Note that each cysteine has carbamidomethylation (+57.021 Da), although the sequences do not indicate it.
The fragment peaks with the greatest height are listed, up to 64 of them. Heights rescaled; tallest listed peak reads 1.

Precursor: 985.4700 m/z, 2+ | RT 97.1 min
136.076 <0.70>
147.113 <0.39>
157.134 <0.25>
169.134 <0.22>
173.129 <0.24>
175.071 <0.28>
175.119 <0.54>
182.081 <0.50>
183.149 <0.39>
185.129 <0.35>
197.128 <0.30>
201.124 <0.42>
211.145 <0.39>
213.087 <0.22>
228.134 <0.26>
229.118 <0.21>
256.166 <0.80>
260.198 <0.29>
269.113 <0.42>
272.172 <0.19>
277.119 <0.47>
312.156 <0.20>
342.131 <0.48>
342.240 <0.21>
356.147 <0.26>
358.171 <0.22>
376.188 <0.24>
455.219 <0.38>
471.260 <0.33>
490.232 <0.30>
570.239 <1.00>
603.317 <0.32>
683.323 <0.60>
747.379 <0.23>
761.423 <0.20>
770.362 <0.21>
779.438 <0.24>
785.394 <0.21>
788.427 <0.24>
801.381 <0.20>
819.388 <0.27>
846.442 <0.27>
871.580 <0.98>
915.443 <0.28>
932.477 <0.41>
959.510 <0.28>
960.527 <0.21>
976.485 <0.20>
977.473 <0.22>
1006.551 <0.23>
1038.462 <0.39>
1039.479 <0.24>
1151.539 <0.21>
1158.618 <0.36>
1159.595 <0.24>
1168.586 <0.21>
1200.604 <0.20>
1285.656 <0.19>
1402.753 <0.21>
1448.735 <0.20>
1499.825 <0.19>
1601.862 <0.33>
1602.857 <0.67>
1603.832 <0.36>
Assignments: [(182.081, "y1"), (269.113, "y2"), (356.147, "y3"), (1038.462, "y9"), (1151.539, "y10"), (277.119, "b2"), (376.188, "b3"), (490.232, "b4"), (603.317, "b5"), (819.388, "b7"), (932.477, "b8"), (358.171, "b3-18"), (801.381, "b7-18"), (915.443, "b8-17"), (342.131, "internal PDE"), (570.239, "internal PDEID"), (683.323, "internal PDEIDI"), (136.076, "Y immonium")]
Ranked matches:
#1 FEVNISELPDEIDISSY (99%)
Modifications: none | Elemental formula: C88H132N18O33 | Precursor error: +2.6 ppm | From protein: Spliceosome RNA helicase DDX39B (DDX39B, Q13838) | Position in protein: 407-423 | Observed mass: 1968.925 Da | Peptide ends: one end was not made by the enzyme

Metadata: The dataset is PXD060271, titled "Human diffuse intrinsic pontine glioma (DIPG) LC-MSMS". The sample is from Homo sapiens. Experimental condition: material: cells; extract: anti-Flag immunoprecipitation. Protein digestion was performed with trypsin. Fragment spectra were generated by HCD and measured on Q Exactive HF.